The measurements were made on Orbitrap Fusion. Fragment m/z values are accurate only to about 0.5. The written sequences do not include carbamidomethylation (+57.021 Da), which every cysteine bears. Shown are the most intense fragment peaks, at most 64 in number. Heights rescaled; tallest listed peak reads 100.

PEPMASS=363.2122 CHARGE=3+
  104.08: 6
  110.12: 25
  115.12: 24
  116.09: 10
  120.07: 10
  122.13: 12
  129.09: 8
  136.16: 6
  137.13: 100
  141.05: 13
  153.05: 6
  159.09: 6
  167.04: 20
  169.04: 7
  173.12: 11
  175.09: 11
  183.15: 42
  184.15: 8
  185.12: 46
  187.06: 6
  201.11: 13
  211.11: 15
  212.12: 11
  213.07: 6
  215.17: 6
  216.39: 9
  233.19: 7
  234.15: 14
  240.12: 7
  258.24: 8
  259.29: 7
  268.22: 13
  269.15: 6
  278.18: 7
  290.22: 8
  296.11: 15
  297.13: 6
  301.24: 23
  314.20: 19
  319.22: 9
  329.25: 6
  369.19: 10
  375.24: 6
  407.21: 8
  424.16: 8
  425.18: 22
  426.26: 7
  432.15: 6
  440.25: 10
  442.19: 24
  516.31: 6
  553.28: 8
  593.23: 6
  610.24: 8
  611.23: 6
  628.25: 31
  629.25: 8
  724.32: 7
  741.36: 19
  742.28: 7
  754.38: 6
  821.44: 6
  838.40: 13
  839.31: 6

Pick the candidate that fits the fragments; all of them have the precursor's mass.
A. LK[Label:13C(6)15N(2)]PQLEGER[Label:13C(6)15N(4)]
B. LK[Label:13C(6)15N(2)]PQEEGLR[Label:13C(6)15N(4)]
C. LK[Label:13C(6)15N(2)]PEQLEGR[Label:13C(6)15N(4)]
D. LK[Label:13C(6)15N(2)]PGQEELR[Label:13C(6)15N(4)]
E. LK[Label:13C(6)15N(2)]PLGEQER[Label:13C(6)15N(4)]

LK[Label:13C(6)15N(2)]PLGEQER[Label:13C(6)15N(4)], labeled E.

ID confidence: very strong, 99%
Annotated peaks:
- 185.12: y1 +R[Label:13C(6)15N(4)]
- 314.20: y2 +E
- 442.19: y3 +Q
- 628.25: y5 +GE
- 741.36: y6 +L
- 838.40: y7 +P
- 296.11: y2-H2O
- 424.16: y3-H2O
- 425.18: y3-NH3
- 553.28: y4-H2O
- 610.24: y5-H2O
- 724.32: y6-NH3
- 233.19: b2-NH3
- 329.25: b3-H2O
- 319.22: a3
- 426.26: y3-NH3 isotope
- 629.25: y5 isotope
- 742.28: y6 isotope
- 839.31: y7 isotope